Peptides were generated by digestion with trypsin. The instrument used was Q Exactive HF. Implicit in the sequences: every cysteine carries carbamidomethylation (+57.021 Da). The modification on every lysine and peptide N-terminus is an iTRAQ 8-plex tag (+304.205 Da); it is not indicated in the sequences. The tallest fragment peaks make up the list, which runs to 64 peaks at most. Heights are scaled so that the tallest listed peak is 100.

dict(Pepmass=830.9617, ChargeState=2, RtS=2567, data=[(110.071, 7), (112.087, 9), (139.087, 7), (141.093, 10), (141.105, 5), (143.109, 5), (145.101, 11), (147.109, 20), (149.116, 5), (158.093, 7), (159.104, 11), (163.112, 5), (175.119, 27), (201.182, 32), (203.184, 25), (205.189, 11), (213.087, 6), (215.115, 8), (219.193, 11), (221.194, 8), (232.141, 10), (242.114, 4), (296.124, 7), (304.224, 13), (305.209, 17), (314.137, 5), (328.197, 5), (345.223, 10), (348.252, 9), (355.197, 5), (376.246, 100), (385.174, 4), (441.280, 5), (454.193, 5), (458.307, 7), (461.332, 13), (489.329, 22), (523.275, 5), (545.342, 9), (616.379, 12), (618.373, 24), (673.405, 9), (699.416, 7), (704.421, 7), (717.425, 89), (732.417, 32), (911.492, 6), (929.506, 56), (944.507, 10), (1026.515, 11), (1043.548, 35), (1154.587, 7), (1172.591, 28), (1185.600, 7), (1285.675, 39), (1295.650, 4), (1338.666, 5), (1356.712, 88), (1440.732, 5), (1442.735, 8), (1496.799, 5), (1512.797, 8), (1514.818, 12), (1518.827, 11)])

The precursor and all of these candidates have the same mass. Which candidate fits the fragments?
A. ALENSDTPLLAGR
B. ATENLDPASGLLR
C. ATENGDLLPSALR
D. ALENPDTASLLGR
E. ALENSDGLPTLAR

D, namely ALENPDTASLLGR.

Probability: 99%
Labelled peaks:
112.087	imm(R-NH3)
158.093	y1-NH3
175.119	y1
213.087	internal-PD
215.115	y2-NH3
232.141	y2
296.124	internal-PDT-H2O
314.137	internal-PDT
328.197	y3-NH3
345.223	y3
348.252	a1
376.246	b1
385.174	internal-PDTA
441.280	y4-NH3
458.307	y4
461.332	a2
489.329	b2
545.342	y5
616.379	y6
618.373	b3
699.416	y7-H2O
704.421	a4
717.425	y7
732.417	b4
911.492	y9-H2O
929.506	y9
944.507	b6
1026.515	y10-NH3
1043.548	y10
1154.587	y11-H2O
1172.591	y11
1185.600	b9-H2O
1285.675	y12